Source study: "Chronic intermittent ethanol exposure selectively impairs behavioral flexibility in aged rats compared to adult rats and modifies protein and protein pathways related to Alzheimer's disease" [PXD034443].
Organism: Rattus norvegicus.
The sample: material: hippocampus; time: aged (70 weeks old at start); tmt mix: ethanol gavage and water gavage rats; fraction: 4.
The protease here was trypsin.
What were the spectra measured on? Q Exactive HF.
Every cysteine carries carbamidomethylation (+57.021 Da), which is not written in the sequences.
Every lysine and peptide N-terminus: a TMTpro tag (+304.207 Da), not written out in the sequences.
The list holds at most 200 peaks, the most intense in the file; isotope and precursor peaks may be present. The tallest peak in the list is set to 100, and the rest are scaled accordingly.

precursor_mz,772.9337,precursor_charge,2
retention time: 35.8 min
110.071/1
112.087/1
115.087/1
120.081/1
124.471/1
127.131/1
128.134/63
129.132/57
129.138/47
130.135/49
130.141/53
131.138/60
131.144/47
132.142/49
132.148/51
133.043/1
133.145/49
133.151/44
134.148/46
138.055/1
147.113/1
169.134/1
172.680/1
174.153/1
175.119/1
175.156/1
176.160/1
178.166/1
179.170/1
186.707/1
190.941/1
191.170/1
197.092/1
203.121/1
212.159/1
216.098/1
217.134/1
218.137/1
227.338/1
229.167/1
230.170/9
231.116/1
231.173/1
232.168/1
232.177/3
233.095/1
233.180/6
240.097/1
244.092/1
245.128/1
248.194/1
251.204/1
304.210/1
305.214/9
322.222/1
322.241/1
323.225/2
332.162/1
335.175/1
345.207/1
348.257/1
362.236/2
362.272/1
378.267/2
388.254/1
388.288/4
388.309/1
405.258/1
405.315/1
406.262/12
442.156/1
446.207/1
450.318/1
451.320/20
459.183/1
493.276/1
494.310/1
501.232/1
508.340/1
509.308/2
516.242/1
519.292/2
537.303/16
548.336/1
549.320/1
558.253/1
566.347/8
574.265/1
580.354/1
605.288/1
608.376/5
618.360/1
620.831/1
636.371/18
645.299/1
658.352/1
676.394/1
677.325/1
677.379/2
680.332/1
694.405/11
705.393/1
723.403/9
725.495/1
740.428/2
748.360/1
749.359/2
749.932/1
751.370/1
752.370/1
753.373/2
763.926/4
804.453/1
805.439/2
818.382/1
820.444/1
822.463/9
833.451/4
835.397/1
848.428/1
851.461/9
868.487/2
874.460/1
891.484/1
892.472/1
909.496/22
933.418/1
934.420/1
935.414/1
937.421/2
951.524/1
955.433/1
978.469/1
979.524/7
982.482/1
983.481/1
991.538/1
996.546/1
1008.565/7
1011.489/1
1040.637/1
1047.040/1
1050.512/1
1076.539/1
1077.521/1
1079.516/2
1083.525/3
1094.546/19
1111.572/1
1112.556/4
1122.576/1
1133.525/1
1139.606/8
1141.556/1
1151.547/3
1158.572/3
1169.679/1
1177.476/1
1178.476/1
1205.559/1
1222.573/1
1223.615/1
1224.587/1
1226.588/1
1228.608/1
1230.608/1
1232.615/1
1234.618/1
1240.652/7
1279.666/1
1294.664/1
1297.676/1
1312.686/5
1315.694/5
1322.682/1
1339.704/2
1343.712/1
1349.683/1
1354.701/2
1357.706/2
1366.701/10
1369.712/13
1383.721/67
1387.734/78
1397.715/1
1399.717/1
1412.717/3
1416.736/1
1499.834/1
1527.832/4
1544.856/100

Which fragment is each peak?
451.320 y1
566.347 y2
694.405 y3
822.463 y4
909.496 y5
1008.565 y6
1139.606 y7
406.262 b1
537.303 b2
636.371 b3
723.403 b4
851.461 b5
979.524 b6
1094.546 b7
548.336 y2-H2O
549.320 y2-NH3
676.394 y3-H2O
677.379 y3-NH3
804.453 y4-H2O
805.439 y4-NH3
891.484 y5-H2O
892.472 y5-NH3
991.538 y6-NH3
1122.576 y7-NH3
519.292 b2-H2O
618.360 b3-H2O
705.393 b4-H2O
833.451 b5-H2O
1076.539 b7-H2O
1077.521 b7-NH3
378.267 a1
509.308 a2
608.376 a3
951.524 a6
763.926 precursor-H2O++
1544.856 precursor
446.207 int. MVSQ
459.183 int. SQQD
305.214 tag ion
127.131 tag reporter
128.134 tag reporter
129.132 tag reporter
129.138 tag reporter
130.135 tag reporter
130.141 tag reporter
131.138 tag reporter
131.144 tag reporter
132.142 tag reporter
132.148 tag reporter
133.145 tag reporter
133.151 tag reporter
134.148 tag reporter

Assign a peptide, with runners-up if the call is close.
TMVSQQDK
How sure: confident, 99%